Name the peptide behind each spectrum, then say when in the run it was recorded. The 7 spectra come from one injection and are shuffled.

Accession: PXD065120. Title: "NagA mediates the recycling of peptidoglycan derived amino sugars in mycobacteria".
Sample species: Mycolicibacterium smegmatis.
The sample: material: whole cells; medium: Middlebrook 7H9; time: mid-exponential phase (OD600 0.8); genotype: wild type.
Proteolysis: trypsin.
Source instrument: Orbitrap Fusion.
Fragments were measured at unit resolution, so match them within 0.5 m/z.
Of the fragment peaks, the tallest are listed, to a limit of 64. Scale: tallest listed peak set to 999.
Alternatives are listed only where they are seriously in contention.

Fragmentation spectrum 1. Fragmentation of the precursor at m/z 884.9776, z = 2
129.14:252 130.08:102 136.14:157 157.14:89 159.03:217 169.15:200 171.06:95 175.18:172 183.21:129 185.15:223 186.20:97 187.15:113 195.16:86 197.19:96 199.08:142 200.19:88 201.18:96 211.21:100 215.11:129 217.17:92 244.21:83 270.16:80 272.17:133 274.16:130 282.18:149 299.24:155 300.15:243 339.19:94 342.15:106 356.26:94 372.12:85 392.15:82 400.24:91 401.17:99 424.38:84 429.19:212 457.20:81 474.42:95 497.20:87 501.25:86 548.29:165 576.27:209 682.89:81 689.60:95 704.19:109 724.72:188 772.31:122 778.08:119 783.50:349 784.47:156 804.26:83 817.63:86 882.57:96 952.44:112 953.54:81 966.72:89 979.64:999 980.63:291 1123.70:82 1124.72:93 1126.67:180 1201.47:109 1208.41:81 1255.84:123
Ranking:
* LTPSDEFPVPAVLEVR (very strong)
What each peak is: 175.18: y1; 274.16: y2; 783.50: y7; 882.57: y8; 979.64: y9; 1126.67: y10; 1255.84: y11; 778.08: y14^2+; 215.11: b2; 157.14: y1-H2O; 197.19: b2-H2O; 772.31: b7-H2O; 187.15: a2; 784.47: y7 13C; 980.63: y9 13C
RT (min): 100.1

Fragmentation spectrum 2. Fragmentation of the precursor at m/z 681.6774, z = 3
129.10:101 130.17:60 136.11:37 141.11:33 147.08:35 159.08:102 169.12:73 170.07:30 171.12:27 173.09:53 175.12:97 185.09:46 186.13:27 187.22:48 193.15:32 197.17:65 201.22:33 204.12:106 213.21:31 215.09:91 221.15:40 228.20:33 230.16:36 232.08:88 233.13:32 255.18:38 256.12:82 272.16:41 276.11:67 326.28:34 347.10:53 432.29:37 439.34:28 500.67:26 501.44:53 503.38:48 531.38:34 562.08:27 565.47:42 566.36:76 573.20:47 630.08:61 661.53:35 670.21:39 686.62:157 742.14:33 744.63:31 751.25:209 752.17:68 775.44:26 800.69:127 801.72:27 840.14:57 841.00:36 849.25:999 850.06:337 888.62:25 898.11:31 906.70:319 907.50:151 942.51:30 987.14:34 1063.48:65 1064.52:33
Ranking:
* AC[Carbamidomethyl]DPVELEELRVEQVTR (very strong)
What each peak is: 175.12: y1; 276.11: y2; 503.38: y4; 565.47: y9^2+; 630.08: y10^2+; 686.62: y11^2+; 751.25: y12^2+; 800.69: y13^2+; 849.25: y14^2+; 906.70: y15^2+; 232.08: b2; 347.10: b3; 215.09: b2-NH3; 204.12: a2
RT (min): 66.0

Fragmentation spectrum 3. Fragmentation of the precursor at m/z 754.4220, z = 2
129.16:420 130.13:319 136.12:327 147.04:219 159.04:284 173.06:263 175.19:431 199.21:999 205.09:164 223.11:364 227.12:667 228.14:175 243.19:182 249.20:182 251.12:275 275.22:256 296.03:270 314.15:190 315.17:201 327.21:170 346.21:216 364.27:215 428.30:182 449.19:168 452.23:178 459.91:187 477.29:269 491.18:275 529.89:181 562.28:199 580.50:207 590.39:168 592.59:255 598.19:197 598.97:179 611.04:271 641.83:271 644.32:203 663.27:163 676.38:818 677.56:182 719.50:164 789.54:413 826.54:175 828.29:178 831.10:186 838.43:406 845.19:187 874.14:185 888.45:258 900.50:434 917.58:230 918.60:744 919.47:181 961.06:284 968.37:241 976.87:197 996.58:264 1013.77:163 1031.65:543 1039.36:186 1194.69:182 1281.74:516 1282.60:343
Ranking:
* ILSYIEIGKSEGAK (very strong)
What each peak is: 147.04: y1; 275.22: y3; 491.18: y5; 676.38: y7; 789.54: y8; 918.60: y9; 459.91: y9^2+; 1031.65: y10; 1194.69: y11; 1281.74: y12; 227.12: b2; 314.15: b3; 477.29: b4; 590.39: b5; 719.50: b6; 129.16: y1-H2O; 199.21: a2; 136.12: immonium Y; 677.56: y7 13C; 919.47: y9 13C; 1282.60: y12 13C
RT (min): 46.4

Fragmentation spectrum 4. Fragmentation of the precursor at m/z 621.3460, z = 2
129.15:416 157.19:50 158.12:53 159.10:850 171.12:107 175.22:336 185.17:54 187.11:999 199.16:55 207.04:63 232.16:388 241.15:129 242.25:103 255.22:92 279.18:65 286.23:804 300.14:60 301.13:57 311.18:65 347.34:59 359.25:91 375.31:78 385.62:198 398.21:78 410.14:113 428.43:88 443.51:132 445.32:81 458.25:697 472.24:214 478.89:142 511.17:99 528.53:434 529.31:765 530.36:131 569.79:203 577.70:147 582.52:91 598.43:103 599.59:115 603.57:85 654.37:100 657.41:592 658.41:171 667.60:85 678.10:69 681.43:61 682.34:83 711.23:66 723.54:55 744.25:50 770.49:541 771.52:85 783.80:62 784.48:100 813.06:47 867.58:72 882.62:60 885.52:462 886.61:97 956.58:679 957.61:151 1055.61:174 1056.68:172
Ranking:
* SVVADLKAPEGR (very strong)
What each peak is: 175.22: y1; 232.16: y2; 458.25: y4; 529.31: y5; 657.41: y6; 770.49: y7; 885.52: y8; 443.51: y8^2+; 956.58: y9; 478.89: y9^2+; 1055.61: y10; 528.53: y10^2+; 187.11: b2; 286.23: b3; 472.24: b5; 784.48: b8; 157.19: y1-H2O; 158.12: y1-NH3; 867.58: y8-H2O; 159.10: a2; 530.36: y5 13C; 658.41: y6 13C; 771.52: y7 13C; 886.61: y8 13C; 957.61: y9 13C
RT (min): 31.5

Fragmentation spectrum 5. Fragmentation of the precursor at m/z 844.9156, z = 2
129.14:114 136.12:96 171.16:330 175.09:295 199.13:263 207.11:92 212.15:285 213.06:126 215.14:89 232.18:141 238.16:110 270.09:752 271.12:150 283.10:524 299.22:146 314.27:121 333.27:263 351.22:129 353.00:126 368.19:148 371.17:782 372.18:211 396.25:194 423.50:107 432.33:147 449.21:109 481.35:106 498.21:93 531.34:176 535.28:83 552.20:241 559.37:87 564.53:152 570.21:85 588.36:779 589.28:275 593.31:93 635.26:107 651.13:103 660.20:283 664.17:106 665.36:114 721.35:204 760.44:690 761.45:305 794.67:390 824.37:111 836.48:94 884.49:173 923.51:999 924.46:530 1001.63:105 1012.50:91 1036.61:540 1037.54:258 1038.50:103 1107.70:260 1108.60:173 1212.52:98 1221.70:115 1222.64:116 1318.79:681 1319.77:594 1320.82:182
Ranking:
* TPGDPNALYGDGVVTGR (very strong)
What each peak is: 175.09: y1; 232.18: y2; 333.27: y3; 432.33: y4; 531.34: y5; 588.36: y6; 760.44: y8; 923.51: y9; 1036.61: y10; 1107.70: y11; 1221.70: y12; 1318.79: y13; 794.67: y16^2+; 199.13: b2; 371.17: b4; 215.14: y2-NH3; 238.16: b3-H2O; 635.26: b7-H2O; 171.16: a2; 136.12: immonium Y; 372.18: b4 13C; 589.28: y6 13C; 761.45: y8 13C; 924.46: y9 13C; 1037.54: y10 13C; 1108.60: y11 13C; 1319.77: y13 13C
RT (min): 54.9

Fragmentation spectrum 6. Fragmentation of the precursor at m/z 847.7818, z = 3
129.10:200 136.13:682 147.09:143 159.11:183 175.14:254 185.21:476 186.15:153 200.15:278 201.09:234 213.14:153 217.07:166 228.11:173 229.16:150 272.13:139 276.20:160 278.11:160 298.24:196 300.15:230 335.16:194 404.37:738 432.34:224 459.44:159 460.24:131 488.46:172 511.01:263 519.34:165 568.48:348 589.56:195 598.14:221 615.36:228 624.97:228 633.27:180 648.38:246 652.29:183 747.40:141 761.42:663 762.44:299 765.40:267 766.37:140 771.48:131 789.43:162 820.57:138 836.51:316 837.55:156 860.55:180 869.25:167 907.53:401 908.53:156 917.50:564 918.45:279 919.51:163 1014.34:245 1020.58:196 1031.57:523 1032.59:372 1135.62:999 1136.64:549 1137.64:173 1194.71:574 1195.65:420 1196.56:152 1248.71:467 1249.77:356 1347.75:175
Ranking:
* DTVQAHLAALDLVYNGVIEDTRK (very strong)
What each peak is: 147.09: y1; 404.37: y3; 519.34: y4; 648.38: y5; 761.42: y6; 860.55: y7; 917.50: y8; 459.44: y8^2+; 1031.57: y9; 1194.71: y10; 598.14: y10^2+; 1014.34: y18^2+; 217.07: b2; 652.29: b6; 765.40: b7; 836.51: b8; 907.53: b9; 1020.58: b10; 511.01: b10^2+; 1135.62: b11; 568.48: b11^2+; 1248.71: b12; 624.97: b12^2+; 1347.75: b13; 129.10: y1-H2O; 298.24: b3-H2O; 136.13: immonium Y; 762.44: y6 13C; 766.37: b7 13C; 837.55: b8 13C; 908.53: b9 13C; 918.45: y8 13C; 1032.59: y9 13C; 1136.64: b11 13C; 1195.65: y10 13C; 1249.77: b12 13C
RT (min): 96.3

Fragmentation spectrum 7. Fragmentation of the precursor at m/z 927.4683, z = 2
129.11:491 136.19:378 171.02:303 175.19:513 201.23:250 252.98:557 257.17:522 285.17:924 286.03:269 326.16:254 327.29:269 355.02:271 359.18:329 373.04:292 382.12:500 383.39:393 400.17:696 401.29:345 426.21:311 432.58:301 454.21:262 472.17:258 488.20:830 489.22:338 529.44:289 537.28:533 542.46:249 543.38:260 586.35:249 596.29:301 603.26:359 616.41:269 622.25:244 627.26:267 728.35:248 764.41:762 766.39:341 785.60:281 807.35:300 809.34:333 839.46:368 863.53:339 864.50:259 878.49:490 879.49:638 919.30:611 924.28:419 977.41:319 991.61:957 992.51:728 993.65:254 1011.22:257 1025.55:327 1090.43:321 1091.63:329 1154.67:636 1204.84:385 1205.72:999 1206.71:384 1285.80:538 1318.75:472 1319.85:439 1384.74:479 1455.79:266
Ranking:
* HFDHLNVIAGFDELAR (very strong)
What each peak is: 175.19: y1; 359.18: y3; 488.20: y4; 807.35: y7; 878.49: y8; 991.61: y9; 1204.84: y11; 728.35: y13^2+; 785.60: y14^2+; 285.17: b2; 400.17: b3; 537.28: b4; 764.41: b6; 863.53: b7; 586.35: y5-NH3; 382.12: b3-H2O; 257.17: a2; 622.25: a5; 603.26: y5 or y11^2+; 489.22: y4 13C; 992.51: y9 13C
RT (min): 76.0